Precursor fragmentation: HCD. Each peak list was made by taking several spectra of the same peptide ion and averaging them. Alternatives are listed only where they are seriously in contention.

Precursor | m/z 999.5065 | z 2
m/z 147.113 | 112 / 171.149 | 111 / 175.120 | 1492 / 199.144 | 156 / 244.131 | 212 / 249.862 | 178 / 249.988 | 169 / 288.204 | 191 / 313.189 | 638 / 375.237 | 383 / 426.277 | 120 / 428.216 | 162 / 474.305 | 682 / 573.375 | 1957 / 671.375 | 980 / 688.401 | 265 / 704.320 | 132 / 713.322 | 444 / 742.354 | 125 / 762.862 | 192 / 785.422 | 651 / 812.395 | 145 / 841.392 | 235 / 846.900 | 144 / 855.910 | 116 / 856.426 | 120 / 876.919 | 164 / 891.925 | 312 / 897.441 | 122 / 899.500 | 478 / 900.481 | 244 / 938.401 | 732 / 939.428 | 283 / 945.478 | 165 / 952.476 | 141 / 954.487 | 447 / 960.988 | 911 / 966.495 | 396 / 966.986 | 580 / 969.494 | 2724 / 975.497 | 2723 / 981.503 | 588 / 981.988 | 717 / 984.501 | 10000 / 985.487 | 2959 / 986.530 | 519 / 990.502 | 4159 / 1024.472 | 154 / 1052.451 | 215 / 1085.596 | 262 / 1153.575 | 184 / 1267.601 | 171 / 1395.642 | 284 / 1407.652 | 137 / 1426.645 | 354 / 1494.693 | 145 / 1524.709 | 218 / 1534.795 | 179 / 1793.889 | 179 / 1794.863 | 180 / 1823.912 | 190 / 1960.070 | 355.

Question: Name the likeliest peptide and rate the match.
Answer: VVNIASYQVSPNDVVSIR, carrying a potassium ion in place of a proton (+37.956 Da) at an undetermined site
Confidence: 0.99

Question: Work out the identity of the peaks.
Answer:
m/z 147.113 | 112 ? / 171.149 | 111 a2 / 175.120 | 1492 y1 / 199.144 | 156 b2 / 244.131 | 212 ? / 249.862 | 178 ? / 249.988 | 169 ? / 288.204 | 191 y2 / 313.189 | 638 b3 / 375.237 | 383 y3 / 426.277 | 120 b4 / 428.216 | 162 ? / 474.305 | 682 y4 / 573.375 | 1957 y5 / 671.375 | 980 ? / 688.401 | 265 ? / 704.320 | 132 ? / 713.322 | 444 ? / 742.354 | 125 y13-H2O++ / 762.862 | 192 ? / 785.422 | 651 ? / 812.395 | 145 ? / 841.392 | 235 ? / 846.900 | 144 ? / 855.910 | 116 ? / 856.426 | 120 ? / 876.919 | 164 ? / 891.925 | 312 y16-NH3++ / 897.441 | 122 ? / 899.500 | 478 ? / 900.481 | 244 ? / 938.401 | 732 ? / 939.428 | 283 ? / 945.478 | 165 ? / 952.476 | 141 ? / 954.487 | 447 ? / 960.988 | 911 ? / 966.495 | 396 ? / 966.986 | 580 ? / 969.494 | 2724 ? / 975.497 | 2723 ? / 981.503 | 588 ? / 981.988 | 717 ? / 984.501 | 10000 ? / 985.487 | 2959 ? / 986.530 | 519 ? / 990.502 | 4159 prec-H2O++ / 1024.472 | 154 ? / 1052.451 | 215 ? / 1085.596 | 262 ? / 1153.575 | 184 ? / 1267.601 | 171 ? / 1395.642 | 284 ? / 1407.652 | 137 ? / 1426.645 | 354 ? / 1494.693 | 145 ? / 1524.709 | 218 b14 / 1534.795 | 179 ? / 1793.889 | 179 ? / 1794.863 | 180 ? / 1823.912 | 190 b17 / 1960.070 | 355 ?.

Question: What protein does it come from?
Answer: Small ribosomal subunit protein uS4 (rpsD, P0A7V8), residues 129 to 146.